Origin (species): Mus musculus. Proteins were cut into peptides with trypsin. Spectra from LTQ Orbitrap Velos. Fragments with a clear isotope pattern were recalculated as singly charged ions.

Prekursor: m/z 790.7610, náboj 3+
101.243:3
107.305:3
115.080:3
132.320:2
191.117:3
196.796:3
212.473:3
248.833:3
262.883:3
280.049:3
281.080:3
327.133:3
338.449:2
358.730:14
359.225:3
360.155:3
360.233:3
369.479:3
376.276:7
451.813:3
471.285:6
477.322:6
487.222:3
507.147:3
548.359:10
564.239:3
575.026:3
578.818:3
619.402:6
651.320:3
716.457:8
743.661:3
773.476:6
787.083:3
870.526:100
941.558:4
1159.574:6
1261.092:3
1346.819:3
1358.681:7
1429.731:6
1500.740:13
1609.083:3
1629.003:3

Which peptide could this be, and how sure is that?
DTQAEK[TMT6plex]QEQAAAPGPAATK[TMT6plex]
Chance of being right: 0.99

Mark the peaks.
{"y1": 376.276, "y2": 477.322, "y3": 548.359, "y4": 619.402, "y5": 716.457, "y5^2": 358.730, "y6": 773.476, "y7": 870.526, "y8": 941.558, "y8^2": 471.285, "b8": 1159.574, "b10": 1358.681, "b11": 1429.731, "b12": 1500.740, "b3-H2O": 327.133}

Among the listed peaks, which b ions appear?
b8, b10, b11 and b12.

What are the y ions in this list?
y1, y2, y3, y4, y5, y6, y7 and y8.

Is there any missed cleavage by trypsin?
1 in total, after K6.